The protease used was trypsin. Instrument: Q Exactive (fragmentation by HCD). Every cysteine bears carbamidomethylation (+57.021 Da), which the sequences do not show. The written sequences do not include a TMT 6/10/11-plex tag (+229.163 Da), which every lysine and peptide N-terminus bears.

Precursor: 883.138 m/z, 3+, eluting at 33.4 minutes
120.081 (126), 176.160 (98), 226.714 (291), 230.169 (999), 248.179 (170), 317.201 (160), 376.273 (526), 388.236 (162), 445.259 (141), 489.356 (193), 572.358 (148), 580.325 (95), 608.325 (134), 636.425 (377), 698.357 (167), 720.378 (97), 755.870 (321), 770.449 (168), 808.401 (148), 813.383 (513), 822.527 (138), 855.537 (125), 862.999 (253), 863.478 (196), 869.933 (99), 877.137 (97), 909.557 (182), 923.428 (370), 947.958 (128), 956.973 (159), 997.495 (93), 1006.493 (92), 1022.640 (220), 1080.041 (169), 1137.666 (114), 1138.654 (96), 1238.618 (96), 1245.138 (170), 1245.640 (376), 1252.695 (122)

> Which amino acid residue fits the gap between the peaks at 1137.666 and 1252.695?
Measured gap 115.029 versus residue mass 115.027: a match to aspartate (D).

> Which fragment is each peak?
- cleaved tag, 230.17
- y1, 376.27
- b11 2+, 813.38
- y3, 636.43
- b7, 923.43
- b10 2+, 755.87
- y11 2+, 863.00
- y7, 1022.64
- y2, 489.36
- y6, 909.56
- b16 2+, 1080.04
- b9 2+, 698.36
- b2, 388.24
- b1, 317.20
- b14 2+, 956.97
- b6, 808.40
- b3, 445.26
- y5, 822.53
- b4, 608.33
- b14-H2O 2+, 947.96
- imm(F), 120.08
- y9, 1252.70
- y8, 1137.67
- b12 2+, 869.93
- precursor-H2O 3+, 877.14
- y8 isotope, 1138.65
- a4, 580.33
- b15-H2O 2+, 997.50
- b15 2+, 1006.49

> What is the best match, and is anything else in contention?
SAGYAEDKDDDLSSVFLK (prob. 99%)

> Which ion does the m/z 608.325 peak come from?
For m/z 608.325, the assignment is b4: the first 4 residues (SAGY), charge 1+.

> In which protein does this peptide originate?
Ureidoglycolate hydrolase (UAH, Q8VXY9), residues 226 to 243 (shared; other genes: 3).

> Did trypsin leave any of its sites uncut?
Total missed: 1 (after K8).